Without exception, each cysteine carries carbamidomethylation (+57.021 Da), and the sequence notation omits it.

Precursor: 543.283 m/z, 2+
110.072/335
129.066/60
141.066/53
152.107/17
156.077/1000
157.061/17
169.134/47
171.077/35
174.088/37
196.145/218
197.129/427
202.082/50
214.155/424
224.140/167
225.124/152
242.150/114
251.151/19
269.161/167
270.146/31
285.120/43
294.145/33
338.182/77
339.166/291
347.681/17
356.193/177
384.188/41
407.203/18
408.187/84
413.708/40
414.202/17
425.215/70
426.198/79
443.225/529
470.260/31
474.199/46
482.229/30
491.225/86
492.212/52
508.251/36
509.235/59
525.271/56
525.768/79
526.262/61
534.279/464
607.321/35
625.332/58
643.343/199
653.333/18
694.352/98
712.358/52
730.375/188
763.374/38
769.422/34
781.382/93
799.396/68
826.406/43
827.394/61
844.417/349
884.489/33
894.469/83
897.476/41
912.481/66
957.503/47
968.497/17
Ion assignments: y1 +H 156.08 | y2 +L 269.16 | y8 844.42 | y9 +L 957.50 | b2 +QL 242.15 | b3 +N 356.19 | b4 +S 443.23 | b6 +TV 643.34 | b7 +S 730.38 | y2-H2O 251.15 | y8-H2O 826.41 | y8-NH3 827.39 | y8-H2O(2+) 413.71 | y8-NH3(2+) 414.20 | b2-H2O 224.14 | b2-NH3 225.12 | b3-H2O 338.18 | b3-NH3 339.17 | b4-H2O 425.22 | b4-NH3 426.20 | b5-H2O 526.26 | b6-H2O 625.33 | b7-H2O 712.36 | b8-H2O 799.40 | b9-H2O 912.48 | a2 214.16 | parent-H2O(2+) 534.28 | int(NS-CO) 174.09 | int(NS) 202.08 | imm. H 110.07
Sequence: QLNSTVSSLH
How sure: 99%
Elemental formula: C45H76N14O17; Monoisotopic mass: 1084.5513 Da; Backbone bonds with an ion: 8 of 9; Taxon: Homo sapiens; Neutral mass: 1084.551 Da

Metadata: The analysed material came from Homo sapiens. Fragmentation type: HCD.